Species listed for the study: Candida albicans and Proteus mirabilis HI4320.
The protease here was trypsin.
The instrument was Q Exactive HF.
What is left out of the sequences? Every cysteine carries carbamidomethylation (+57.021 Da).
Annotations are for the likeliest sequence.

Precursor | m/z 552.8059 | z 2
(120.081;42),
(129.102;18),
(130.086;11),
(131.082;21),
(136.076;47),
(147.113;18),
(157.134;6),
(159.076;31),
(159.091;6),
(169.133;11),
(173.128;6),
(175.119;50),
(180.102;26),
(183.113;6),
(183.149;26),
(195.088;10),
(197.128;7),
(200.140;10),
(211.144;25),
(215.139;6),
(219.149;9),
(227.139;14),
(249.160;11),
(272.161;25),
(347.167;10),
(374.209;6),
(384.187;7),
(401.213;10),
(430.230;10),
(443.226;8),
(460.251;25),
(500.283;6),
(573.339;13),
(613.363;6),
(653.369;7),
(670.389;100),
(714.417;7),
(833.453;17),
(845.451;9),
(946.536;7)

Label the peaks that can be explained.
y1 (175.119), y3 (347.167), y4 (460.251), y5 (573.339), y6 (670.389), y7 (833.453), y8 (946.536), b2 (159.076), b3 (272.161), y4-NH3 (443.226), y6-NH3 (653.369), y9-H2O++ (500.283), a2 (131.082), int. PI-CO (183.149), int. PI (211.144), int. LYP (374.209), imm(Y) (136.076)

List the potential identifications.
SALYPIIGDR - 99%

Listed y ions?
y1, y3, y4, y5, y6, y7 and y8.